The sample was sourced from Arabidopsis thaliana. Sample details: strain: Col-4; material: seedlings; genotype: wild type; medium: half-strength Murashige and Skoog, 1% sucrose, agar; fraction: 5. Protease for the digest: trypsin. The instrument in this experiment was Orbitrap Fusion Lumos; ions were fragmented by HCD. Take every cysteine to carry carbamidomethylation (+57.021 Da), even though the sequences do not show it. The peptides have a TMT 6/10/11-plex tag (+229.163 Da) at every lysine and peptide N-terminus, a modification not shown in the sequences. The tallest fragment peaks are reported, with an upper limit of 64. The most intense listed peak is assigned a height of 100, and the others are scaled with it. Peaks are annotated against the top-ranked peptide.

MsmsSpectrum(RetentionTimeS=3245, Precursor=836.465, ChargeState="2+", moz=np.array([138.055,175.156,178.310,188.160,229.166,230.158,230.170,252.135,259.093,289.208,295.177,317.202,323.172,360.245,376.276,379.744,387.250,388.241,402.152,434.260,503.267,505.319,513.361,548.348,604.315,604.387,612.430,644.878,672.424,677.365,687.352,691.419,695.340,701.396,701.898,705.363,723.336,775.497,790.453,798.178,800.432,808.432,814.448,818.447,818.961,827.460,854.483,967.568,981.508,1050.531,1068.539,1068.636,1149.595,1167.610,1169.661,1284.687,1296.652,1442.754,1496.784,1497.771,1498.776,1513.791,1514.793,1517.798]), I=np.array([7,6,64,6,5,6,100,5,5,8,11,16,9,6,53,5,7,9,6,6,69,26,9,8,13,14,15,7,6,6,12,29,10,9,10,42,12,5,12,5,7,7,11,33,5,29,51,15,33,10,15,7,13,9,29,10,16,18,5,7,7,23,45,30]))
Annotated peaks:
376.276  y1 +K
505.319  y2 +E
604.387  y3 +V
691.419  y4 +S
854.483  y5 +Y
967.568  y6 +I
1169.661  y8 +TT
1284.687  y9 +D
317.202  b1 +S
388.241  b2 +A
503.267  b3 +D
604.315  b4 +T
705.363  b5 +T
818.447  b6 +I
981.508  b7 +Y
1068.539  b8 +S
1167.610  b9 +V
1296.652  b10 +E
687.352  b5-H2O
800.432  b6-H2O
1050.531  b8-H2O
1149.595  b9-H2O
289.208  a1
360.245  a2
677.365  a5
790.453  a6
827.460  precursor-H2O++
230.170  tag ion
Candidate: SADTTIYSVEK
Confidence: very high, 99%
PTMs: only the fixed ones; Monoisotopic mass: 1670.9133 Da; Matched intensity: 63%; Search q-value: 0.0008